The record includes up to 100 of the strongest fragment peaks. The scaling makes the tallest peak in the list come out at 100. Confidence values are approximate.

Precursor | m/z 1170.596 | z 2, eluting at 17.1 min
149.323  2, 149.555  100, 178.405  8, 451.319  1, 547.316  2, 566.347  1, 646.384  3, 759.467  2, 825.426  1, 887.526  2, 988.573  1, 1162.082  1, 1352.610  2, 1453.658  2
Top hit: (tmtpro)-NQVIQTGPDEEGSDDK(tmtpro)
ID confidence: 0.99
Other candidates: none
Mods: a TMTpro tag on the N-terminus and a TMTpro tag on K16; Calculated monoisotopic mass: 2339.1738 Da; Explained intensity: 15%; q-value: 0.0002; Protein: Importin-7 (IPO7, O95373); Species: Homo sapiens; Measured neutral mass: 2339.177 Da; Order not shown by the fragments: N1-Q2, G7-E11, G12-D14
Peaks accounted for: y1 451.319, y2 566.347, y5 825.426, y10 1352.610, y11 1453.658, b2 547.316, b3 646.384, b4 759.467, b5 887.526, b6 988.573, precursor-NH3^2+ 1162.082

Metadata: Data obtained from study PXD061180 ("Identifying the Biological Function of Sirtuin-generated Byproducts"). Material from Homo sapiens was analysed. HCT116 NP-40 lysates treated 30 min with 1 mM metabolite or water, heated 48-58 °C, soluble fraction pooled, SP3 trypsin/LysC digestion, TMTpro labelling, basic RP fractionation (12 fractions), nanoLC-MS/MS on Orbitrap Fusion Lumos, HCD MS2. Peptides were produced with trypsin as the protease. Precursors were fragmented using HCD; instrument: Orbitrap Fusion Lumos.